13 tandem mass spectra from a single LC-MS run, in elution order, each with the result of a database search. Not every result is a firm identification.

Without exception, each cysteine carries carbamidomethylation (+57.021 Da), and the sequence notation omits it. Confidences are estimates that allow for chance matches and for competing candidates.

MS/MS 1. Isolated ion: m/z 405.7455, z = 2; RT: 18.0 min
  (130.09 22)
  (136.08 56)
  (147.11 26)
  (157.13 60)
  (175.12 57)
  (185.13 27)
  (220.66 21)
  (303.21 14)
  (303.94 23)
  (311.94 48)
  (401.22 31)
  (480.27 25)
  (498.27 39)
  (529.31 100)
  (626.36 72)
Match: ALKEPPR
Estimated probability: 60%
Interpreted peaks:
175.12 → y1
498.27 → y4
626.36 → y5
185.13 → b2
480.27 → y4-H2O
157.13 → a2

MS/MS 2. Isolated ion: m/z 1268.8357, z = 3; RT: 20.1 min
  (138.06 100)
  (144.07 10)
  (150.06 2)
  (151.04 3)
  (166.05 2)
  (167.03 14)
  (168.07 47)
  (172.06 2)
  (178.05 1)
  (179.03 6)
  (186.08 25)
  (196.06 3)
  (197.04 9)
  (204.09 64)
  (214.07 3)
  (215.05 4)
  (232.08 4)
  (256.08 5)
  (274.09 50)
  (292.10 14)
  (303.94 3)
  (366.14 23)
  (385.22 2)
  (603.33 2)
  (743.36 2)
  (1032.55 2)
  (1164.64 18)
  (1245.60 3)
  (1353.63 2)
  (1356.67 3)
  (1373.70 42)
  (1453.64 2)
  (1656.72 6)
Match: no peptide assigned

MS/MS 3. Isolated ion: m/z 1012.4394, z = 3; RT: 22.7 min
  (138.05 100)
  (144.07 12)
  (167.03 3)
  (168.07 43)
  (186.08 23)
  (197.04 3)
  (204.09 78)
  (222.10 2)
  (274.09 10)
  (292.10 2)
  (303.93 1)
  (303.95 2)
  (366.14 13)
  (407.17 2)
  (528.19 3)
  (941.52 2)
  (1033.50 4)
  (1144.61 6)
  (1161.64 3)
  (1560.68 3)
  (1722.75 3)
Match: not identified

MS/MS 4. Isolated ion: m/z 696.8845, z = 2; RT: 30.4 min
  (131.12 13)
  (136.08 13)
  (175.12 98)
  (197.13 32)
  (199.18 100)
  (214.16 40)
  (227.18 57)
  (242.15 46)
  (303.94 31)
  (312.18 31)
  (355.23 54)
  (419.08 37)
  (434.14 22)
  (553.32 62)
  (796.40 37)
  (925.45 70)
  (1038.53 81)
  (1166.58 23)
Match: ILQIENEGAIHR
Estimated probability: 99%
Monoisotopic mass: 1391.7521 Da
Bond coverage: 7 of 11
Order not fixed by the main ion series: N6-E7, G8-I10
Interpreted peaks:
175.12 → y1
312.18 → y2
553.32 → y5
796.40 → y7
925.45 → y8
1038.53 → y9
1166.58 → y10
227.18 → b2
355.23 → b3
199.18 → a2
214.16 → internal LQ-CO
242.15 → internal LQ

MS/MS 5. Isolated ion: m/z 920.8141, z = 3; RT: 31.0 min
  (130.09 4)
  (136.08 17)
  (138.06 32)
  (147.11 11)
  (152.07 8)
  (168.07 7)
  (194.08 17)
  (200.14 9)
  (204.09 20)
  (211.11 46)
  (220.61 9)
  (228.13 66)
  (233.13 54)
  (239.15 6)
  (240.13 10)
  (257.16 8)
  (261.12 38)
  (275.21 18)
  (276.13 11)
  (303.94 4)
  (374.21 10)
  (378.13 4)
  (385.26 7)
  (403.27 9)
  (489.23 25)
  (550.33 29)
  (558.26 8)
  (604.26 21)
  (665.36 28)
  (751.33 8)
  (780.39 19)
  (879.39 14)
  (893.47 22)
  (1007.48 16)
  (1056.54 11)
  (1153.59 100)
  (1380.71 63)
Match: no confident match

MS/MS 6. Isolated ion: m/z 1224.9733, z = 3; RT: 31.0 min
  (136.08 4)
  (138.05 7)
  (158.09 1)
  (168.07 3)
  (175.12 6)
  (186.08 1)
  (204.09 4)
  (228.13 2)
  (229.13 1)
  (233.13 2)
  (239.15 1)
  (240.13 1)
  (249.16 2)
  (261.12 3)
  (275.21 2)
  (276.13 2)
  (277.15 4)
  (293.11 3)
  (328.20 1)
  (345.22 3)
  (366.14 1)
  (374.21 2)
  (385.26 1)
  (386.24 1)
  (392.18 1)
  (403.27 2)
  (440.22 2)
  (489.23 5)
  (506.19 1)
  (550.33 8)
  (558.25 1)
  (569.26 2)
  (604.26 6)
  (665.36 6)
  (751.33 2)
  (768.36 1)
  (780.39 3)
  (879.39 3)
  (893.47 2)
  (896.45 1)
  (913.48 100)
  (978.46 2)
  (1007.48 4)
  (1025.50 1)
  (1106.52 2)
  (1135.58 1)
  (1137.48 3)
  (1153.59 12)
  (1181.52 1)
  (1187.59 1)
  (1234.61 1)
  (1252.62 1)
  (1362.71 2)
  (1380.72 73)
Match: no peptide assigned

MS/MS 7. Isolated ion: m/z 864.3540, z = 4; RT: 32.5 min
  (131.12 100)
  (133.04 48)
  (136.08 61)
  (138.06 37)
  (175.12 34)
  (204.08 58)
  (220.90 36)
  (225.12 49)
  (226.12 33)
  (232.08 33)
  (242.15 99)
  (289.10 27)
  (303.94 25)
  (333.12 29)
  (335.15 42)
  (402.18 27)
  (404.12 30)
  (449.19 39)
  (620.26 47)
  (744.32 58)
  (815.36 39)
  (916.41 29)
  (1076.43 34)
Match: unknown

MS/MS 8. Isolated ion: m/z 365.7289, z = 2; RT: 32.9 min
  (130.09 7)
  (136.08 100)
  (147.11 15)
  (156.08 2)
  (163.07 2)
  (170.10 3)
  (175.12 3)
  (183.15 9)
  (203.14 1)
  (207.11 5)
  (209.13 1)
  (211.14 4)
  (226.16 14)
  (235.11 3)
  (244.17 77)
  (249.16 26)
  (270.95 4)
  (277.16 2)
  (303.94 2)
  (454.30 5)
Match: not identified

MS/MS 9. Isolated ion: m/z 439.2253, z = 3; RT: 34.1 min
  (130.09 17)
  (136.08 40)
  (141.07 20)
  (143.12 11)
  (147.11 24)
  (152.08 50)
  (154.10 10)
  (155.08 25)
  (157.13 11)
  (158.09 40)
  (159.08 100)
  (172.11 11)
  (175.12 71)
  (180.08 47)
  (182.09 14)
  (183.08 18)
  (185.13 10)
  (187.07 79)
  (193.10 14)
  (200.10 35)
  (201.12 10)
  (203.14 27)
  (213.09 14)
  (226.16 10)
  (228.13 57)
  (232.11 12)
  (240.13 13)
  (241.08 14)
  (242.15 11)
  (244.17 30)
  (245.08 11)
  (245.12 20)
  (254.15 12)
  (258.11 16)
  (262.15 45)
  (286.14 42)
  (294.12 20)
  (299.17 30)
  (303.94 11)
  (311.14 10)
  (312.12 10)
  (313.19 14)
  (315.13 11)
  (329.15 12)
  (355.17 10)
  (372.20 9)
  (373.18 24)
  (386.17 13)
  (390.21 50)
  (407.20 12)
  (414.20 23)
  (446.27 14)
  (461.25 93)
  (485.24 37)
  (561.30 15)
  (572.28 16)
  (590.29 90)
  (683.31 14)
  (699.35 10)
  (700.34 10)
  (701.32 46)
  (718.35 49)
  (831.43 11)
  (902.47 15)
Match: DAVQALQEAQSR
Estimated probability: 99%
Monoisotopic mass: 1314.6528 Da
Bond coverage: 10 of 11
Order not fixed by the main ion series: D1-A2
Interpreted peaks:
175.12 → y1
262.15 → y2
390.21 → y3
461.25 → y4
590.29 → y5
718.35 → y6
831.43 → y7
902.47 → y8
187.07 → b2
286.14 → b3
414.20 → b4
485.24 → b5
158.09 → y1-NH3
245.12 → y2-NH3
372.20 → y3-H2O
373.18 → y3-NH3
572.28 → y5-H2O
700.34 → y6-H2O
701.32 → y6-NH3
159.08 → a2
157.13 → internal AL-CO
172.11 → internal QA-CO
185.13 → internal AL
200.10 → internal QA
228.13 → internal VQ
242.15 → internal LQ
258.11 → internal QE
299.17 → internal AVQ
311.14 → internal QEA-H2O
313.19 → internal QAL
329.15 → internal QEA

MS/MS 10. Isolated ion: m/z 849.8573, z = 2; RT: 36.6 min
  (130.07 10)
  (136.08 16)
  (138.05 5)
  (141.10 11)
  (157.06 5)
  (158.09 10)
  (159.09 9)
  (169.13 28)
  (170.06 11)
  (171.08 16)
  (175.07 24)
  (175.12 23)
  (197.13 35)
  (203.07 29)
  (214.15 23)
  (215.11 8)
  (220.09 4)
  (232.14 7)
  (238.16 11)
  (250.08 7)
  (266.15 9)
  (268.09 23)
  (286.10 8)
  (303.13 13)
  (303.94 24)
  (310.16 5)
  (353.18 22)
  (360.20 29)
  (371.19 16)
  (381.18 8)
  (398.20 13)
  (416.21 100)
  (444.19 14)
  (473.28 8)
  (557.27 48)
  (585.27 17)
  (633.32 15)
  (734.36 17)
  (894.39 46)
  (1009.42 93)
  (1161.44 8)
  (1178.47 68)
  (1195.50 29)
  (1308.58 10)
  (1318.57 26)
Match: no peptide assigned

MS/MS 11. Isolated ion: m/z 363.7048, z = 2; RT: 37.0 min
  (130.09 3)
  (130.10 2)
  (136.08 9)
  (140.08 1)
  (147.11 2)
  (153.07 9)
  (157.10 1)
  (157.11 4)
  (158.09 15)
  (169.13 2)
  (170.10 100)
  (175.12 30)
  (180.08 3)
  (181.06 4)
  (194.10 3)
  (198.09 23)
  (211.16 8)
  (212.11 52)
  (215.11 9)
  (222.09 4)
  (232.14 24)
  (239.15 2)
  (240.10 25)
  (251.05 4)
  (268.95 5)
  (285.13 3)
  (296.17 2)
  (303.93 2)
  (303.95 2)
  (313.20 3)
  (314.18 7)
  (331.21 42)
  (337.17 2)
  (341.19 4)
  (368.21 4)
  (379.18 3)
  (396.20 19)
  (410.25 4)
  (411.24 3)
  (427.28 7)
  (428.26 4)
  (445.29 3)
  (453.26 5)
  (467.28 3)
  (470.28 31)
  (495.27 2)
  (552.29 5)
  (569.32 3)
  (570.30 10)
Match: (-17.03)-QGARVGR
Estimated probability: 45%
Interpreted peaks:
175.12 → y1
232.14 → y2
331.21 → y3
240.10 → b3
396.20 → b4
495.27 → b5
552.29 → b6
157.11 → y1-H2O
158.09 → y1-NH3
215.11 → y2-NH3
313.20 → y3-H2O
314.18 → y3-NH3
470.28 → y4-NH3
222.09 → b3-H2O
379.18 → b4-NH3
212.11 → a3
368.21 → a4
467.28 → a5
157.10 → internal VG

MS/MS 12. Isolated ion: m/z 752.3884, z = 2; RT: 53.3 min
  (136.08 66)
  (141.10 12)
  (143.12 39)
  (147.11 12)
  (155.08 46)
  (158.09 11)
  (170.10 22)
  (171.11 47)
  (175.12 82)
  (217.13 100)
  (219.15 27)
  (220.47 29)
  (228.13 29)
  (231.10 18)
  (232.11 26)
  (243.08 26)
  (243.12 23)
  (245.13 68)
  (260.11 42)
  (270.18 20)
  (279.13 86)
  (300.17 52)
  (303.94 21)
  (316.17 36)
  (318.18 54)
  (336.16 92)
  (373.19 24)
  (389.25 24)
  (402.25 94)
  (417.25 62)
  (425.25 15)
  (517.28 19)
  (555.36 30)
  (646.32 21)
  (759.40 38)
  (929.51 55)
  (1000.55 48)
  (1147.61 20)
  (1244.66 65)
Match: not identified

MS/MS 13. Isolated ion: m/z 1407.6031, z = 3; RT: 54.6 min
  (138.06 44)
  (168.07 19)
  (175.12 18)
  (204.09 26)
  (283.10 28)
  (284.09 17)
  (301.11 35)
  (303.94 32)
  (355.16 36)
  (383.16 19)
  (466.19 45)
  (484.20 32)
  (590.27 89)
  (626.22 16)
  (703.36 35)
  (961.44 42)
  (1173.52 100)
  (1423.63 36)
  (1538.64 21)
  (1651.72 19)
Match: QGDVTCVCGVGWAGDGYICGKDVDIDSYPDEELPCSAR
Estimated probability: 60%
Interpreted peaks:
175.12 → y1
590.27 → y5
703.36 → y6
961.44 → y8
1173.52 → y10
1423.63 → y12
1538.64 → y13
1651.72 → y14
301.11 → b3
283.10 → b3-H2O
284.09 → b3-NH3
383.16 → b4-NH3
484.20 → b5-NH3

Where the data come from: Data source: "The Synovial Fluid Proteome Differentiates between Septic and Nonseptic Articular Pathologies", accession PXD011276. Species sampled: Equus caballus. The study profiles the equine synovial fluid proteome to find protein markers that separate septic from non-septic joint disease, and osteoarthritis from osteochondrosis. Synovial fluid from clinically diagnosed horses and from healthy abattoir joints was compared by label-free quantitative proteomics. The runs here cover the healthy, osteoarthritis and osteochondrosis groups. Sample conditions: material: synovial fluid; health: osteochondrosis; extract: ProteoMiner low-abundance protein enrichment, on-bead tryptic digest. Proteins were cut into peptides with trypsin. Analysis was carried out on Q Exactive.